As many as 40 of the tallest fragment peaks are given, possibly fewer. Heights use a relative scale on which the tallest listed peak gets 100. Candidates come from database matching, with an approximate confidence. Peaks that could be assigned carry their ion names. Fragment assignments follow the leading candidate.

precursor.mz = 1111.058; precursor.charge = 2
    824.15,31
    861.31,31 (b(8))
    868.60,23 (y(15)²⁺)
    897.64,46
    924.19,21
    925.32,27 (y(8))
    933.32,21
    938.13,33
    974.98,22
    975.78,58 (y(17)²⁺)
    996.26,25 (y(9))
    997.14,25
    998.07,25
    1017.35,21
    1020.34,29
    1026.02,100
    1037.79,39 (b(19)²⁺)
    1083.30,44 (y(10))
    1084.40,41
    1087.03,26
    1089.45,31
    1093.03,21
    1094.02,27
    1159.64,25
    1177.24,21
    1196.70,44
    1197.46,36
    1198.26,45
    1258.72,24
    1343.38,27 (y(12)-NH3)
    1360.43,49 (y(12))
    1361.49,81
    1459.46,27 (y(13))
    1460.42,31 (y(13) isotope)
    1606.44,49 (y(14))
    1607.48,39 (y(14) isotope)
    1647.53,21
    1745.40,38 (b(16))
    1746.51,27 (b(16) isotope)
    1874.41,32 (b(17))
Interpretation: VGDTLEFVYNSAHNVVEVTK (confidence 0.99)
Modifications: none
Theoretical neutral mass: 2220.1063 Da
Share of listed intensity explained: 41%
Backbone bonds with an ion: 11 of 19
Neutral mass: 2220.101 Da

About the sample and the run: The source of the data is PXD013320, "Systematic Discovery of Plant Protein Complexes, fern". The biological source of the sample is Ceratopteris richardii. Sample details: run type: fraction series; material: frond extract; extract: native extract, size exclusion chromatography. The digesting enzyme was trypsin. The instrument was Orbitrap Fusion. Fragment m/z values are accurate only to about 0.5.